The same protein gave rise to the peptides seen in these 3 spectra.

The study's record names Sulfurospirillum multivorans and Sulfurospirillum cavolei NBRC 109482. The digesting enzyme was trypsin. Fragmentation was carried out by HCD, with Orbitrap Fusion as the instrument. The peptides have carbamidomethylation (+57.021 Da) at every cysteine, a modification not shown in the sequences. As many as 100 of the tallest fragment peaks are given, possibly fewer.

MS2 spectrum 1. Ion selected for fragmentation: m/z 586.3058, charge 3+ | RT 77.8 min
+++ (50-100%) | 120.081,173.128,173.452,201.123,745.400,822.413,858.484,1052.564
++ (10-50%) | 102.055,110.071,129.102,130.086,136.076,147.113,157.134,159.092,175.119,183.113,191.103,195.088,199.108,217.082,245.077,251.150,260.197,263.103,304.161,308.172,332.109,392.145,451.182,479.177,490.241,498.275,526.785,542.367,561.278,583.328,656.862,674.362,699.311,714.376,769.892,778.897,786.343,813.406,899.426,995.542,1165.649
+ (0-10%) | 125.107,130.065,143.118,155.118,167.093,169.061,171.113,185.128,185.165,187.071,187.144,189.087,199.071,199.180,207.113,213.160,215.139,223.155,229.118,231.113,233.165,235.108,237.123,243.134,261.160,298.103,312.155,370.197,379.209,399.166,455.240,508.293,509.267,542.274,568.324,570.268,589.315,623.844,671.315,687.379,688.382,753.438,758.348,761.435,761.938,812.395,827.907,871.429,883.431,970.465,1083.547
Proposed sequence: LSEDFLGHLALAWER, probability 99%
Ion assignments: 102.055 [E immonium], 110.071 [H immonium], 120.081 [F immonium], 143.118 [internal LG-CO], 157.134 [internal LA-CO], 159.092 [W immonium], 167.093 [internal GH-CO], 171.113 [internal LG], 173.128 [a2], 175.119 [y1], 183.113 [b2-H2O], 185.128 [internal LA], 189.087 [internal SE-CO], 195.088 [internal GH], 199.071 [internal SE-H2O], 201.123 [b2], 217.082 [internal SE], 223.155 [internal HL-CO], 233.165 [internal FL-CO], 235.108 [internal DF-CO], 245.077 [internal ED], 251.150 [internal HL], 261.160 [internal FL], 263.103 [internal DF], 304.161 [y2], 308.172 [internal LGH], 312.155 [b3-H2O], 332.109 [internal SED], 379.209 [internal GHLA], 392.145 [internal EDF], 455.240 [internal FLGH], 479.177 [internal SEDF], 490.241 [y3], 498.275 [y8++], 526.785 [y9++], 542.274 [b10++], 561.278 [y4], 583.328 [y10++], 656.862 [y11++], 674.362 [y5], 714.376 [y12++], 745.400 [y6], 769.892 [y13-H2O++], 778.897 [y13++], 813.406 [y14-H2O++], 822.413 [y14++], 858.484 [y7], 871.429 [a8], 899.426 [b8], 995.542 [y8], 1052.564 [y9], 1083.547 [b10], 1165.649 [y10]

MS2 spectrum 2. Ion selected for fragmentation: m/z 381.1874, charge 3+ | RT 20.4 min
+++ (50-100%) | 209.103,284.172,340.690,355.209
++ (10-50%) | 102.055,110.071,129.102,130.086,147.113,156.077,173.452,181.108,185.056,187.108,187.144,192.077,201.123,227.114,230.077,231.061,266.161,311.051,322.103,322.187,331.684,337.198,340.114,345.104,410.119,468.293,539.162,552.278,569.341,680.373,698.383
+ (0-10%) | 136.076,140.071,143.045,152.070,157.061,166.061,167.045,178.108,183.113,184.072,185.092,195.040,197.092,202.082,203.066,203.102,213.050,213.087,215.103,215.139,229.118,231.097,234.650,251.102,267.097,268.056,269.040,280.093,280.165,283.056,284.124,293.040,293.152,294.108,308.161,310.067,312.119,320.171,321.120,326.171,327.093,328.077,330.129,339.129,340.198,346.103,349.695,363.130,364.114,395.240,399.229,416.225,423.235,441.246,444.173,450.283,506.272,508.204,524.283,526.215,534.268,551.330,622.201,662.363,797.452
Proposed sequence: NDDVETIAHK, probability 99%
Ion assignments: 102.055 [E immonium], 110.071 [H immonium], 129.102 [y1-H2O], 130.086 [y1-NH3], 147.113 [y1], 178.108 [y3++], 181.108 [internal AH-CO], 187.108 [internal DV-CO], 187.144 [internal TI-CO], 201.123 [internal VE-CO], 202.082 [a2], 203.066 [internal DD-CO], 203.102 [internal ET-CO], 209.103 [internal AH], 213.050 [b2-NH3], 213.087 [internal ET-H2O], 215.103 [internal DV], 215.139 [internal TI], 229.118 [internal VE], 230.077 [b2], 231.061 [internal DD], 231.097 [internal ET], 234.650 [y4++], 266.161 [y2-H2O], 284.172 [y2], 322.187 [internal IAH], 327.093 [b3-H2O], 328.077 [b3-NH3], 330.129 [internal DDV], 337.198 [y3-H2O], 340.690 [y6-H2O++], 345.104 [b3], 349.695 [y6++], 355.209 [y3], 399.229 [y7++], 423.235 [internal TIAH], 444.173 [b4], 450.283 [y4-H2O], 468.293 [y4], 551.330 [y5-H2O], 569.341 [y5], 680.373 [y6-H2O], 698.383 [y6], 797.452 [y7]

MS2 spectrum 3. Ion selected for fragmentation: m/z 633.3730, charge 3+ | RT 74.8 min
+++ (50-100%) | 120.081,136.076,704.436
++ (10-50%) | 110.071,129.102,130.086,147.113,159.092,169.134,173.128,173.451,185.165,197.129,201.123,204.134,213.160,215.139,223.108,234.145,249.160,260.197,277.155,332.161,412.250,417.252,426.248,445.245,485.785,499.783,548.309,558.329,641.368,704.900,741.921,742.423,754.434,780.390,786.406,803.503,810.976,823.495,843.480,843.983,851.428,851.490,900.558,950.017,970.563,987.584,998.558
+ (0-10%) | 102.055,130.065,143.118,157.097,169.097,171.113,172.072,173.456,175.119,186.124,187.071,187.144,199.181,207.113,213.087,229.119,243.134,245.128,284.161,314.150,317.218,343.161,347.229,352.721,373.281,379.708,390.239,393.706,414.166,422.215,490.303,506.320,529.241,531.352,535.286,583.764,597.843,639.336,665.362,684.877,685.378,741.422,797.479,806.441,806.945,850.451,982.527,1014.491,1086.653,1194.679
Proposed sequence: VLHRPTFFPVPSFIIK, probability 99%
Ion assignments: 110.071 [H immonium], 120.081 [F immonium], 129.102 [y1-H2O], 130.086 [y1-NH3], 147.113 [y1], 185.165 [a2], 187.144 [y3++], 213.160 [b2], 260.197 [y2], 284.161 [internal VPS], 314.150 [internal PSF-H2O], 332.161 [internal PSF], 352.721 [y6++], 373.281 [y3], 426.248 [b7++], 445.245 [internal PSFI], 499.783 [b8++], 506.320 [b4], 548.309 [b9++], 558.329 [internal PSFII], 597.843 [b10++], 641.368 [internal PVPSFI], 704.436 [y6], 803.503 [y7], 823.495 [a7], 843.480 [y14++], 843.983 [y14++ isotope], 851.490 [b7], 900.558 [y8], 970.563 [a8], 998.558 [b8], 1194.679 [b10]

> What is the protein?
Cell division inhibitor (SMUL_2788, A0AA86AQG9, Sulfurospirillum multivorans).

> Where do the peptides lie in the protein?
NDDVETIAHK (29-38), LSEDFLGHLALAWER (110-124), VLHRPTFFPVPSFIIK (214-229).

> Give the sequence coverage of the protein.
41/271 residues (15%).